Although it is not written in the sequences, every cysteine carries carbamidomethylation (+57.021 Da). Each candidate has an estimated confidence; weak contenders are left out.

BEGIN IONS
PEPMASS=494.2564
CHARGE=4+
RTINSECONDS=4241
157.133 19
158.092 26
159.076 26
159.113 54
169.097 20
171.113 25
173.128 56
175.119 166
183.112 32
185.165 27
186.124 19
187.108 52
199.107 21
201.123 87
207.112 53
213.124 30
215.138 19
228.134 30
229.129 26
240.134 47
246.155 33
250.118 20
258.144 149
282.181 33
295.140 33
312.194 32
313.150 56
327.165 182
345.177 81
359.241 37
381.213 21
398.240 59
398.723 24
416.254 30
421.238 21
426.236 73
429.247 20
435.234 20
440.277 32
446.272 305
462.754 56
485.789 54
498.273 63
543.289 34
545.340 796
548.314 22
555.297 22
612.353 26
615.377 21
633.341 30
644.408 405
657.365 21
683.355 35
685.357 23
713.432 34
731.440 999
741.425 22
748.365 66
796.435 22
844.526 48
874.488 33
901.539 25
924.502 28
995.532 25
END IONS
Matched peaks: y(1)-NH3 = 158.09, y(1) = 175.12, a(2) = 207.11, y(6)^2 = 398.72, y(3) = 440.28, y(8)^2 = 462.75, y(9)^2 = 498.27, y(4) = 555.30, y(5) = 683.36, y(6) = 796.44, y(8) = 924.50, y(9) = 995.53
Top hit: AYSASASEIVAGALQDHKR
Estimated probability: 90%
Also possible: n/a
Elemental formula: C84H136N26O29 | Precursor error: -0.1 ppm | Backbone bonds with an ion: 7 of 18 | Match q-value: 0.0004 | Organism: Cupriavidus metallidurans | Observed mass: 1972.996 Da | Specificity: one end was not made by the enzyme | Order taken from the database: A1-V10, G12-A13, H17-K18

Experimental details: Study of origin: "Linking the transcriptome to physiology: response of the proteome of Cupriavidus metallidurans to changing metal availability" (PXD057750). The specimen is from Cupriavidus metallidurans CH34. Protease for the digest: trypsin. Mass spectrometer Orbitrap Exploris 480, fragmentation HCD.